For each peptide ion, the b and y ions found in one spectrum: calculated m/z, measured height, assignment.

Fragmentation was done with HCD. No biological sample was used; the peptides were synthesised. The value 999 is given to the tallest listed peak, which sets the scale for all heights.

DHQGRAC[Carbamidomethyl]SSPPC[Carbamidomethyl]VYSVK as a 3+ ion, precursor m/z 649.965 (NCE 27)
147.113 327 y1
253.093 494 b2
381.152 138 b3
413.175 109 b7 2+
456.691 105 b8 2+
475.244 547 y8 2+
500.207 330 b9 2+
548.733 81 b10 2+
726.809 120 b13 2+
784.371 417 y14 2+
848.401 999 y15 2+
852.428 292 y7
949.481 272 y8
999.406 138 b9

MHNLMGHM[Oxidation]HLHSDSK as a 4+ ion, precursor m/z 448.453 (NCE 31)
147.113 195 y1
234.145 999 y2
269.107 678 b2
287.135 122 y5 2+
314.141 79 b5 2+
343.677 21 y6 2+
349.172 58 y3
383.150 279 b3
388.845 16 y10 3+
411.181 70 b7 2+
412.206 50 y7 2+
436.204 285 y4
485.724 93 y8 2+
496.234 303 b4
508.234 68 y13 3+
519.888 197 b13 3+
553.228 144 b9 2+
553.921 144 y14 3+
554.254 286 y9 2+
573.263 241 y5
582.764 242 y10 2+
609.770 30 b10 2+
627.274 63 b5
648.285 206 y11 2+
684.296 32 b6
686.347 100 y6
704.827 21 y12 2+
761.848 30 y13 2+
823.406 96 y7
970.441 23 y8

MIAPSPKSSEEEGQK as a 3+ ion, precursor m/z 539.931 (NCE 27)
147.113 26 y1
245.132 189 b2
275.171 3 y2
316.169 63 b3
332.193 19 y3
461.235 15 y4
511.243 9 y9 2+
559.770 124 y10 2+
590.278 10 y5
603.286 74 y11 2+
643.800 5 b12 2+
651.812 411 y12 2+
687.331 999 y13 2+
719.321 7 y6
743.873 200 y14 2+
806.353 9 y7
893.385 28 y8
1021.480 5 y9
1118.532 25 y10
1205.564 12 y11

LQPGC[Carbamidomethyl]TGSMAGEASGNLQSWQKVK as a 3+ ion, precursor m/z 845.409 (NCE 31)
147.113 143 y1
242.150 816 b2
246.181 91 y2
374.276 174 y3
452.256 37 y7 2+
502.335 133 y4
594.330 139 y10 2+
637.846 72 y11 2+
673.365 80 y12 2+
688.414 107 y5
766.397 140 y14 2+
775.446 284 y6
801.915 105 y15 2+
867.436 57 y16 2+
903.505 168 y7
910.952 93 y17 2+
939.462 192 y18 2+
989.986 140 y19 2+
1016.589 74 y8
1070.001 120 y20 2+
1098.512 203 y21 2+
1147.039 999 y22 2+
1187.653 129 y10
1274.685 152 y11
1345.722 130 y12
1531.786 129 y14
1602.823 95 y15

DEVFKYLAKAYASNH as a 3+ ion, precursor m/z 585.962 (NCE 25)
156.077 419 y1
245.077 999 b2
270.120 58 y2
296.130 26 y5 2+
331.648 71 y6 2+
344.145 380 b3
357.152 103 y3
395.696 236 y7 2+
428.189 323 y4
431.214 101 y8 2+
483.750 8 b8 2+
487.756 44 y9 2+
491.214 70 b4
547.798 68 b9 2+
569.288 287 y10 2+
583.316 361 b10 2+
591.252 591 y5
619.309 26 b5
633.336 297 y11 2+
662.289 651 y6
664.848 57 b11 2+
700.366 18 b12 2+
706.870 803 y12 2+
743.882 16 b13 2+
756.404 456 y13 2+
782.372 64 b6
790.384 64 y7
800.904 155 b14 2+
861.421 43 y8
895.456 95 b7
966.493 207 b8
974.505 18 y9
1094.588 45 b9
1137.569 24 y10

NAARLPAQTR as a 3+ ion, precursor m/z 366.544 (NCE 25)
175.119 84 y1
186.087 63 b2
202.616 26 y3 2+
207.116 6 b4 2+
257.124 5 b3
263.658 5 b5 2+
276.167 168 y2
286.661 151 y5 2+
343.203 8 y6 2+
404.225 451 y3
413.226 26 b4
421.254 145 y7 2+
456.772 999 y8 2+
462.257 11 b9 2+
475.262 239 y4
492.291 560 y9 2+
526.310 31 b5
572.315 153 y5
685.399 29 y6
694.399 7 b7